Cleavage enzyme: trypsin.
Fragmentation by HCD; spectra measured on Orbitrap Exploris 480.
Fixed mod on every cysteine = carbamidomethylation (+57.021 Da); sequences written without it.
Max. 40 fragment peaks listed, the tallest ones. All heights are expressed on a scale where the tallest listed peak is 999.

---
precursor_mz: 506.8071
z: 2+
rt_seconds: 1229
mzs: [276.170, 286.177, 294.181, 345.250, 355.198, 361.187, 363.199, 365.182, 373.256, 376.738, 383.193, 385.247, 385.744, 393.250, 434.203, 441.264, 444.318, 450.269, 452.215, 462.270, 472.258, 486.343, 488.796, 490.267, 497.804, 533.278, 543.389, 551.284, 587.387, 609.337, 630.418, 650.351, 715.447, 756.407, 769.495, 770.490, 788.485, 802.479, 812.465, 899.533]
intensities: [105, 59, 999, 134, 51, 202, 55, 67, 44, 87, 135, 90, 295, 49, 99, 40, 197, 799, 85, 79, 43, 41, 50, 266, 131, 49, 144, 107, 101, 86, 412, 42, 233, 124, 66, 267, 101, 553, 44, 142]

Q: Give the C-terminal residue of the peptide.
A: The residue is arginine (R).

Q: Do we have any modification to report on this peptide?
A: Modifications to report: none.

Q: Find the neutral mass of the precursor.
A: The expression (m/z − 1.00728) × 2 evaluates to 1011.600 Da.

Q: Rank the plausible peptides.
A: LPSGATIVVR - high

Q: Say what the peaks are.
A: int ATI at 286.177, b4 at 355.198, y3 at 373.256, int ATIV at 385.247, y9-H2O++ at 441.264, y9++ at 450.269, y4 at 486.343, precursor-H2O++ at 497.804, y5 at 587.387, y7 at 715.447, y8 at 802.479, y9 at 899.533
Further peaks fit a co-eluting peptide: AGQFFVTSR [z=2] - y3 at 363.199, y4 at 462.270, y5 at 609.337, y6 at 756.407